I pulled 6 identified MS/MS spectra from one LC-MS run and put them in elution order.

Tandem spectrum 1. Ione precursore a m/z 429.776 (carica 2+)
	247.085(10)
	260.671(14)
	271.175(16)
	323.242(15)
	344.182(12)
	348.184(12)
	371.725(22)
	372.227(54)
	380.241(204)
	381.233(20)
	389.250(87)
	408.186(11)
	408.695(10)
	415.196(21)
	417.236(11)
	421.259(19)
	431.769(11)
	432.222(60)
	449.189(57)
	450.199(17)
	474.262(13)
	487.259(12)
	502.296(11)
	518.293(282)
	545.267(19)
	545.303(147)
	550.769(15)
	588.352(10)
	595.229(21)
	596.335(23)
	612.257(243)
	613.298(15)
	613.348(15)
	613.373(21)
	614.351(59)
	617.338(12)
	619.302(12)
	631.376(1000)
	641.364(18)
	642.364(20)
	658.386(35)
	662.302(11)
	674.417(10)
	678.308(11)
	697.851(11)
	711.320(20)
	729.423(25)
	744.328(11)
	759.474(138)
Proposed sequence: VKLETLR
Est. probability: 98%
Residues whose order the peaks leave open: T5-R7
Ions assigned:
	247.085(10) (unassigned)
	260.671(14) (unassigned)
	271.175(16) (y2-NH3)
	323.242(15) (b3-H2O)
	344.182(12) (int(LET))
	348.184(12) (unassigned)
	371.725(22) (y6-NH3(2+))
	372.227(54) (y3-NH3)
	380.241(204) (y6(2+))
	381.233(20) (unassigned)
	389.250(87) (y3)
	408.186(11) (unassigned)
	408.695(10) (unassigned)
	415.196(21) (unassigned)
	417.236(11) (unassigned)
	421.259(19) (p-NH3(2+))
	431.769(11) (unassigned)
	432.222(60) (unassigned)
	449.189(57) (unassigned)
	450.199(17) (unassigned)
	474.262(13) (unassigned)
	487.259(12) (unassigned)
	502.296(11) (unassigned)
	518.293(282) (y4)
	545.267(19) (unassigned)
	545.303(147) (unassigned)
	550.769(15) (unassigned)
	588.352(10) (unassigned)
	595.229(21) (unassigned)
	596.335(23) (unassigned)
	612.257(243) (unassigned)
	613.298(15) (unassigned)
	613.348(15) (unassigned)
	613.373(21) (y5-H2O)
	614.351(59) (y5-NH3)
	617.338(12) (unassigned)
	619.302(12) (unassigned)
	631.376(1000) (y5)
	641.364(18) (unassigned)
	642.364(20) (unassigned)
	658.386(35) (unassigned)
	662.302(11) (unassigned)
	674.417(10) (unassigned)
	678.308(11) (unassigned)
	697.851(11) (unassigned)
	711.320(20) (unassigned)
	729.423(25) (unassigned)
	744.328(11) (unassigned)
	759.474(138) (y6)

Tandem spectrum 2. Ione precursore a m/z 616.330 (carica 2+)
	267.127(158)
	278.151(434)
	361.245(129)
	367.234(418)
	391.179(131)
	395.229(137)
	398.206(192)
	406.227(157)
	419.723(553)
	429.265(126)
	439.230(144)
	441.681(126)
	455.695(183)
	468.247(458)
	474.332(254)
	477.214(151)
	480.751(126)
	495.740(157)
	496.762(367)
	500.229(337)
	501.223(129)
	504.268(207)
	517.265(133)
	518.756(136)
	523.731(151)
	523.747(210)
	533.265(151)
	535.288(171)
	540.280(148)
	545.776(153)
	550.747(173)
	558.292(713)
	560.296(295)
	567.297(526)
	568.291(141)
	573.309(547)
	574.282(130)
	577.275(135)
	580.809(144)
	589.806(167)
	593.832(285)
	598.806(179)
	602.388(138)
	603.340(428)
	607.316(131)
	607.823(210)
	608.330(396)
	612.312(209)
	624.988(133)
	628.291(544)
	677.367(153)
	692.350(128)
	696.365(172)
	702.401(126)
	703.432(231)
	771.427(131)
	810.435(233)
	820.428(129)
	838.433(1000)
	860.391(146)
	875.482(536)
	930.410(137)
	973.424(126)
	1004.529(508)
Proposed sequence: LNEGDTQLTLK
Est. probability: 90%
Residues whose order the peaks leave open: L1-N2, G4-D5, T9-K11
Ions assigned:
	267.127(158) (unassigned)
	278.151(434) (unassigned)
	361.245(129) (y3)
	367.234(418) (unassigned)
	391.179(131) (unassigned)
	395.229(137) (unassigned)
	398.206(192) (unassigned)
	406.227(157) (unassigned)
	419.723(553) (unassigned)
	429.265(126) (unassigned)
	439.230(144) (unassigned)
	441.681(126) (unassigned)
	455.695(183) (unassigned)
	468.247(458) (unassigned)
	474.332(254) (y4)
	477.214(151) (unassigned)
	480.751(126) (unassigned)
	495.740(157) (unassigned)
	496.762(367) (unassigned)
	500.229(337) (unassigned)
	501.223(129) (unassigned)
	504.268(207) (unassigned)
	517.265(133) (unassigned)
	518.756(136) (unassigned)
	523.731(151) (unassigned)
	523.747(210) (unassigned)
	533.265(151) (unassigned)
	535.288(171) (unassigned)
	540.280(148) (unassigned)
	545.776(153) (unassigned)
	550.747(173) (unassigned)
	558.292(713) (unassigned)
	560.296(295) (unassigned)
	567.297(526) (unassigned)
	568.291(141) (unassigned)
	573.309(547) (unassigned)
	574.282(130) (unassigned)
	577.275(135) (unassigned)
	580.809(144) (unassigned)
	589.806(167) (unassigned)
	593.832(285) (unassigned)
	598.806(179) (unassigned)
	602.388(138) (y5)
	603.340(428) (unassigned)
	607.316(131) (p-H2O(2+))
	607.823(210) (p-NH3(2+))
	608.330(396) (unassigned)
	612.312(209) (unassigned)
	624.988(133) (unassigned)
	628.291(544) (unassigned)
	677.367(153) (unassigned)
	692.350(128) (unassigned)
	696.365(172) (unassigned)
	702.401(126) (unassigned)
	703.432(231) (y6)
	771.427(131) (unassigned)
	810.435(233) (unassigned)
	820.428(129) (unassigned)
	838.433(1000) (unassigned)
	860.391(146) (unassigned)
	875.482(536) (y8)
	930.410(137) (unassigned)
	973.424(126) (unassigned)
	1004.529(508) (y9)

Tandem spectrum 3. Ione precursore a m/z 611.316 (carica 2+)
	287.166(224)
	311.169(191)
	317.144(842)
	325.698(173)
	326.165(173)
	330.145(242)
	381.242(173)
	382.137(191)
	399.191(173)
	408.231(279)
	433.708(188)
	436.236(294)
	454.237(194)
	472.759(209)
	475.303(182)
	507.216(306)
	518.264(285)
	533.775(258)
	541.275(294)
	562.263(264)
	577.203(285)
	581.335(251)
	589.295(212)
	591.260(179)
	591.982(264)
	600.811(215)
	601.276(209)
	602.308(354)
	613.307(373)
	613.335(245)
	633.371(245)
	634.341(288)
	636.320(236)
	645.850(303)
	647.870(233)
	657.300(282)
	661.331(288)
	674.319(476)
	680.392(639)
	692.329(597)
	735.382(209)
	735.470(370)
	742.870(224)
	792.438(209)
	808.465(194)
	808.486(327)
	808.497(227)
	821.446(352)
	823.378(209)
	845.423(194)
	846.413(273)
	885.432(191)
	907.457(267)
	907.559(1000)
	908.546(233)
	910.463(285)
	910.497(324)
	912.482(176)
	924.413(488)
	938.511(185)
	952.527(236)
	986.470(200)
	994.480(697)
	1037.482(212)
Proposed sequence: AILTMPETMSK
Est. probability: 90%
Residues whose order the peaks leave open: A1-I2, P6-K11
Ions assigned:
	287.166(224) (unassigned)
	311.169(191) (unassigned)
	317.144(842) (unassigned)
	325.698(173) (unassigned)
	326.165(173) (unassigned)
	330.145(242) (unassigned)
	381.242(173) (unassigned)
	382.137(191) (unassigned)
	399.191(173) (unassigned)
	408.231(279) (unassigned)
	433.708(188) (unassigned)
	436.236(294) (unassigned)
	454.237(194) (unassigned)
	472.759(209) (unassigned)
	475.303(182) (unassigned)
	507.216(306) (unassigned)
	518.264(285) (unassigned)
	533.775(258) (unassigned)
	541.275(294) (unassigned)
	562.263(264) (unassigned)
	577.203(285) (unassigned)
	581.335(251) (unassigned)
	589.295(212) (unassigned)
	591.260(179) (unassigned)
	591.982(264) (unassigned)
	600.811(215) (unassigned)
	601.276(209) (unassigned)
	602.308(354) (p-H2O(2+))
	613.307(373) (unassigned)
	613.335(245) (unassigned)
	633.371(245) (unassigned)
	634.341(288) (unassigned)
	636.320(236) (unassigned)
	645.850(303) (unassigned)
	647.870(233) (unassigned)
	657.300(282) (unassigned)
	661.331(288) (unassigned)
	674.319(476) (y6-H2O)
	680.392(639) (unassigned)
	692.329(597) (y6)
	735.382(209) (unassigned)
	735.470(370) (unassigned)
	742.870(224) (unassigned)
	792.438(209) (unassigned)
	808.465(194) (unassigned)
	808.486(327) (unassigned)
	808.497(227) (unassigned)
	821.446(352) (unassigned)
	823.378(209) (y7)
	845.423(194) (unassigned)
	846.413(273) (unassigned)
	885.432(191) (unassigned)
	907.457(267) (unassigned)
	907.559(1000) (unassigned)
	908.546(233) (unassigned)
	910.463(285) (unassigned)
	910.497(324) (unassigned)
	912.482(176) (unassigned)
	924.413(488) (y8)
	938.511(185) (unassigned)
	952.527(236) (unassigned)
	986.470(200) (unassigned)
	994.480(697) (unassigned)
	1037.482(212) (y9)

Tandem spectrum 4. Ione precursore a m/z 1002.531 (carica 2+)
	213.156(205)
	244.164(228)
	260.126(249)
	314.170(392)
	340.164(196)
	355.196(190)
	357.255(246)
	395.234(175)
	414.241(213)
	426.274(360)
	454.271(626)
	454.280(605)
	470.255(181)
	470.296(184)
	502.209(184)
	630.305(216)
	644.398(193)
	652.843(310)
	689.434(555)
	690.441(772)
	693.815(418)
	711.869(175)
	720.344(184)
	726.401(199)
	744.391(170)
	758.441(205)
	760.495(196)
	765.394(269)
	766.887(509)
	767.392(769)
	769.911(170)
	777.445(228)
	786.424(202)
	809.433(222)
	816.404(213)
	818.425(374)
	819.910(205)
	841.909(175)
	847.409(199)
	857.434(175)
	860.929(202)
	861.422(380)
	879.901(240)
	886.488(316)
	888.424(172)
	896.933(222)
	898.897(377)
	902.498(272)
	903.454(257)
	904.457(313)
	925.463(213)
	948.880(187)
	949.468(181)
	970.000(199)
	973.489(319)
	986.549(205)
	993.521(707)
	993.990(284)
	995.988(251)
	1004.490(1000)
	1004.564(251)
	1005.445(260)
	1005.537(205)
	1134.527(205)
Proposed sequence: IVASTPEYGTVTAEDIIPK
Est. probability: 90%
Residues whose order the peaks leave open: I1-V2, S4-T5, P6-Y8, G9-V11, T12-I16, P18-K19
Ions assigned:
	213.156(205) (b2)
	244.164(228) (y2)
	260.126(249) (unassigned)
	314.170(392) (unassigned)
	340.164(196) (unassigned)
	355.196(190) (unassigned)
	357.255(246) (y3)
	395.234(175) (unassigned)
	414.241(213) (unassigned)
	426.274(360) (unassigned)
	454.271(626) (b5-H2O)
	454.280(605) (unassigned)
	470.255(181) (unassigned)
	470.296(184) (unassigned)
	502.209(184) (unassigned)
	630.305(216) (unassigned)
	644.398(193) (unassigned)
	652.843(310) (unassigned)
	689.434(555) (unassigned)
	690.441(772) (unassigned)
	693.815(418) (unassigned)
	711.869(175) (unassigned)
	720.344(184) (unassigned)
	726.401(199) (unassigned)
	744.391(170) (unassigned)
	758.441(205) (unassigned)
	760.495(196) (unassigned)
	765.394(269) (unassigned)
	766.887(509) (y14(2+))
	767.392(769) (y14(2+) 13C)
	769.911(170) (unassigned)
	777.445(228) (unassigned)
	786.424(202) (unassigned)
	809.433(222) (unassigned)
	816.404(213) (unassigned)
	818.425(374) (unassigned)
	819.910(205) (unassigned)
	841.909(175) (unassigned)
	847.409(199) (unassigned)
	857.434(175) (unassigned)
	860.929(202) (y16(2+))
	861.422(380) (b8)
	879.901(240) (unassigned)
	886.488(316) (y8)
	888.424(172) (unassigned)
	896.933(222) (unassigned)
	898.897(377) (unassigned)
	902.498(272) (unassigned)
	903.454(257) (unassigned)
	904.457(313) (unassigned)
	925.463(213) (unassigned)
	948.880(187) (unassigned)
	949.468(181) (unassigned)
	970.000(199) (unassigned)
	973.489(319) (unassigned)
	986.549(205) (unassigned)
	993.521(707) (p-H2O(2+))
	993.990(284) (p-NH3(2+))
	995.988(251) (unassigned)
	1004.490(1000) (unassigned)
	1004.564(251) (unassigned)
	1005.445(260) (unassigned)
	1005.537(205) (unassigned)
	1134.527(205) (unassigned)

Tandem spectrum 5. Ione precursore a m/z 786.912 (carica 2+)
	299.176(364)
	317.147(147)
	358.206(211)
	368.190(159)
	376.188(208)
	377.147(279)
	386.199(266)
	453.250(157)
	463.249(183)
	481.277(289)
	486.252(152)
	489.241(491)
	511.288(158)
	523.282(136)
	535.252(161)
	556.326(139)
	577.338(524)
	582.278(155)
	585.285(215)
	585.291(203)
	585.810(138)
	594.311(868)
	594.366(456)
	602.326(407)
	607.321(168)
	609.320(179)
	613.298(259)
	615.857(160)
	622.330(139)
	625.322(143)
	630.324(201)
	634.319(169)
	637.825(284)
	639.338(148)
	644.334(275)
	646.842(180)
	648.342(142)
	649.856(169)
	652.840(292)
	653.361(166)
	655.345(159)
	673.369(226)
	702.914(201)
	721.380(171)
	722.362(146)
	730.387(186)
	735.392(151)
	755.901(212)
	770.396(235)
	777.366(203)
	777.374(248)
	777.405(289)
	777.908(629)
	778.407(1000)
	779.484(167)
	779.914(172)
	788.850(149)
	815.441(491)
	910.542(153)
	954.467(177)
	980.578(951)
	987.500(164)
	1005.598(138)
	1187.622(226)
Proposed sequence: QGLSPFQNVLDAQR
Est. probability: 90%
Residues whose order the peaks leave open: Q1-L3, P5-F6, N8-V9, D11-R14
Ions assigned:
	299.176(364) (b3)
	317.147(147) (unassigned)
	358.206(211) (a4)
	368.190(159) (b4-H2O)
	376.188(208) (unassigned)
	377.147(279) (unassigned)
	386.199(266) (b4)
	453.250(157) (unassigned)
	463.249(183) (y8-H2O(2+))
	481.277(289) (unassigned)
	486.252(152) (unassigned)
	489.241(491) (y4)
	511.288(158) (unassigned)
	523.282(136) (unassigned)
	535.252(161) (unassigned)
	556.326(139) (unassigned)
	577.338(524) (unassigned)
	582.278(155) (unassigned)
	585.285(215) (unassigned)
	585.291(203) (y5-NH3)
	585.810(138) (y10-NH3(2+))
	594.311(868) (y10(2+))
	594.366(456) (unassigned)
	602.326(407) (y5)
	607.321(168) (unassigned)
	609.320(179) (unassigned)
	613.298(259) (b6-NH3)
	615.857(160) (unassigned)
	622.330(139) (unassigned)
	625.322(143) (unassigned)
	630.324(201) (b6)
	634.319(169) (unassigned)
	637.825(284) (y11(2+))
	639.338(148) (unassigned)
	644.334(275) (unassigned)
	646.842(180) (unassigned)
	648.342(142) (unassigned)
	649.856(169) (unassigned)
	652.840(292) (unassigned)
	653.361(166) (unassigned)
	655.345(159) (unassigned)
	673.369(226) (unassigned)
	702.914(201) (unassigned)
	721.380(171) (unassigned)
	722.362(146) (unassigned)
	730.387(186) (unassigned)
	735.392(151) (unassigned)
	755.901(212) (unassigned)
	770.396(235) (unassigned)
	777.366(203) (unassigned)
	777.374(248) (unassigned)
	777.405(289) (unassigned)
	777.908(629) (p-H2O(2+))
	778.407(1000) (p-NH3(2+))
	779.484(167) (unassigned)
	779.914(172) (unassigned)
	788.850(149) (unassigned)
	815.441(491) (y7)
	910.542(153) (unassigned)
	954.467(177) (b9-NH3)
	980.578(951) (unassigned)
	987.500(164) (unassigned)
	1005.598(138) (unassigned)
	1187.622(226) (y10)

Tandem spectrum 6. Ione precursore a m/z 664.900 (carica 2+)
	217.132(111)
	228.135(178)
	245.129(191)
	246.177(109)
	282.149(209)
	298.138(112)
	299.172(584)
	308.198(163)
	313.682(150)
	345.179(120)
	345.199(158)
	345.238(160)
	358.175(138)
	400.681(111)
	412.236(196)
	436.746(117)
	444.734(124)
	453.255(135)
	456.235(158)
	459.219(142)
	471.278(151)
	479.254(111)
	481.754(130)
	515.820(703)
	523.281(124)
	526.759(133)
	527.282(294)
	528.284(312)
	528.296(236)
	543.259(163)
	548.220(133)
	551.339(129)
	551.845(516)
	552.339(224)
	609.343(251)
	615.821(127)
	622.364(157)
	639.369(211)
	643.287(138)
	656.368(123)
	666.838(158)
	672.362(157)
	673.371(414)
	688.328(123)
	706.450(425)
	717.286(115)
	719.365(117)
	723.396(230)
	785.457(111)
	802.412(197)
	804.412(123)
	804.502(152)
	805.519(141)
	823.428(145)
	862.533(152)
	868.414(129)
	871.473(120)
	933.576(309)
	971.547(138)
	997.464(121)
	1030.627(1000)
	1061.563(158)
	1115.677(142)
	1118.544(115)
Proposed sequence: NLAPAGVTFVIVK
Est. probability: 99%
Residues whose order the peaks leave open: N1-L2, T8-F9, V10-K13
Ions assigned:
	217.132(111) (unassigned)
	228.135(178) (b2)
	245.129(191) (unassigned)
	246.177(109) (unassigned)
	282.149(209) (b3-NH3)
	298.138(112) (unassigned)
	299.172(584) (b3)
	308.198(163) (unassigned)
	313.682(150) (unassigned)
	345.179(120) (unassigned)
	345.199(158) (unassigned)
	345.238(160) (unassigned)
	358.175(138) (unassigned)
	400.681(111) (unassigned)
	412.236(196) (unassigned)
	436.746(117) (unassigned)
	444.734(124) (unassigned)
	453.255(135) (unassigned)
	456.235(158) (unassigned)
	459.219(142) (unassigned)
	471.278(151) (unassigned)
	479.254(111) (unassigned)
	481.754(130) (unassigned)
	515.820(703) (y10(2+))
	523.281(124) (unassigned)
	526.759(133) (unassigned)
	527.282(294) (unassigned)
	528.284(312) (unassigned)
	528.296(236) (unassigned)
	543.259(163) (unassigned)
	548.220(133) (unassigned)
	551.339(129) (y11(2+))
	551.845(516) (unassigned)
	552.339(224) (unassigned)
	609.343(251) (unassigned)
	615.821(127) (unassigned)
	622.364(157) (unassigned)
	639.369(211) (unassigned)
	643.287(138) (unassigned)
	656.368(123) (unassigned)
	666.838(158) (unassigned)
	672.362(157) (unassigned)
	673.371(414) (unassigned)
	688.328(123) (unassigned)
	706.450(425) (y6)
	717.286(115) (unassigned)
	719.365(117) (unassigned)
	723.396(230) (unassigned)
	785.457(111) (unassigned)
	802.412(197) (unassigned)
	804.412(123) (unassigned)
	804.502(152) (unassigned)
	805.519(141) (y7)
	823.428(145) (unassigned)
	862.533(152) (y8)
	868.414(129) (unassigned)
	871.473(120) (b9)
	933.576(309) (y9)
	971.547(138) (unassigned)
	997.464(121) (unassigned)
	1030.627(1000) (y10)
	1061.563(158) (unassigned)
	1115.677(142) (unassigned)
	1118.544(115) (unassigned)

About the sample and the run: The sample material stems from Phocaeicola dorei CL02T00C15. Conditions of this sample: strain: CL02T00C15; medium: SAB+ broth. The protein sample was treated with trypsin for digestion. MS/MS acquired on timsTOF Pro.